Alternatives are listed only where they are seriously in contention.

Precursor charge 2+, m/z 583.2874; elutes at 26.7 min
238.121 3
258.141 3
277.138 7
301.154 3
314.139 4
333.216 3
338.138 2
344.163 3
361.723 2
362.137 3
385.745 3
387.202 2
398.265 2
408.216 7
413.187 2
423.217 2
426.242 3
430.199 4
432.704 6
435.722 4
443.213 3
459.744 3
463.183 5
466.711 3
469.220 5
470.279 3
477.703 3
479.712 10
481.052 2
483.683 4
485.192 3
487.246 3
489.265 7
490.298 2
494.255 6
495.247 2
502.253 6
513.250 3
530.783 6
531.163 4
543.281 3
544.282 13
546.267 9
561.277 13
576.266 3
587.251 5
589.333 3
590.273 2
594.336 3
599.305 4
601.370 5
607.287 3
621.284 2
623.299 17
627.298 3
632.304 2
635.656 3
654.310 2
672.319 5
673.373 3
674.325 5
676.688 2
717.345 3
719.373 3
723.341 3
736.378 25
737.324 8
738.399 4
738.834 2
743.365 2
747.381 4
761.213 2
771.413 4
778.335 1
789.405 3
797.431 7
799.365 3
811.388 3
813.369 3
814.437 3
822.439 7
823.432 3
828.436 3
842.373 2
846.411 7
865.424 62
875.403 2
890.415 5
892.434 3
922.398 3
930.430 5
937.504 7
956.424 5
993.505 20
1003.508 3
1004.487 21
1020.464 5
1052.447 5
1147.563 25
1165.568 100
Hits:
  [Carbamidomethyl]-DKEIEAFEK (prob. 60%)
  D[Carbamidomethyl]KEIEAFEK (prob. 10%)
  something unlisted (prob. 30%)
The fragments leave the site open.
Interpreted peaks (best match):
258.141: y2-H2O
301.154: b2
423.217: y3
430.199: b3
443.213: internal-EIEA
494.255: y4
543.281: b4
623.299: y5
654.310: b5-H2O
672.319: b5
719.373: y6-NH3
736.378: y6
743.365: b6
865.424: y7
890.415: b7
993.505: y8
1165.568: precursor

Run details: Proteolytic enzyme: trypsin. Mass spectrometer: timsTOF Pro.